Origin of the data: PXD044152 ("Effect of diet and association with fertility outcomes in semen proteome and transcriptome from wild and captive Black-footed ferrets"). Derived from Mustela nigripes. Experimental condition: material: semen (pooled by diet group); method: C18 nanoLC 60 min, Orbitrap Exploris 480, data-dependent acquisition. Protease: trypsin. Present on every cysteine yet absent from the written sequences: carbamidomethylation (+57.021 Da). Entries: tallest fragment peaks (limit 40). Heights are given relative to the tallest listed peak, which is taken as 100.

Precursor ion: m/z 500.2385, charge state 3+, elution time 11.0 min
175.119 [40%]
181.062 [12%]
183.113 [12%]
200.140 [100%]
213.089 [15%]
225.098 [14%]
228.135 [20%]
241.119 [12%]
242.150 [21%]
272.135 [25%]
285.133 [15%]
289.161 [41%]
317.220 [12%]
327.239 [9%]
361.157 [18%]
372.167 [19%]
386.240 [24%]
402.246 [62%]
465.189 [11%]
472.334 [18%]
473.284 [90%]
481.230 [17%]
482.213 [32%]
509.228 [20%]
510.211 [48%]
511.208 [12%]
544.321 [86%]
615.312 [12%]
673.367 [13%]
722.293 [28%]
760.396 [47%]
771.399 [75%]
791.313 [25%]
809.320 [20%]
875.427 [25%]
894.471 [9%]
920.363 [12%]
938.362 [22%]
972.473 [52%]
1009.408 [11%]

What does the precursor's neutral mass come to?
(m/z − 1.00728) × 3 = 1497.694 Da.

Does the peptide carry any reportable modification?
None.

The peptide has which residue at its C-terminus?
Arginine, written R.

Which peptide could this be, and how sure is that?
QNFHPDSEAAINR, 0.99

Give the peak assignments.
- int. IN-CO, 200.14
- y4, 473.28
- y5, 544.32
- y3, 402.25
- y9, 972.47
- b4-NH3, 510.21
- y7, 760.40
- y2, 289.16
- y1, 175.12
- b6-NH3, 722.29
- y8, 875.43
- y2-NH3, 272.14
- b8-NH3, 938.36
- b4-H2O, 509.23
- int. IN, 228.14
- b7-NH3, 809.32
- b3-H2O, 372.17
- b6-H2O(2+), 361.16
- int. PD, 213.09
- int. FH, 285.13
- b2-H2O, 225.10
- y6, 673.37
- b9-NH3, 1009.41

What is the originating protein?
Ferritin (FTMT, A0A8U0V3F9, Mustela putorius), residues 70 to 82.

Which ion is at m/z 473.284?
Peak at m/z 473.284, assigned y4: the last 4 residues (AINR), charge 1+.

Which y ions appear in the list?
y1, y2, y3, y4, y5, y6, y7, y8 and y9.

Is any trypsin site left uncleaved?
None.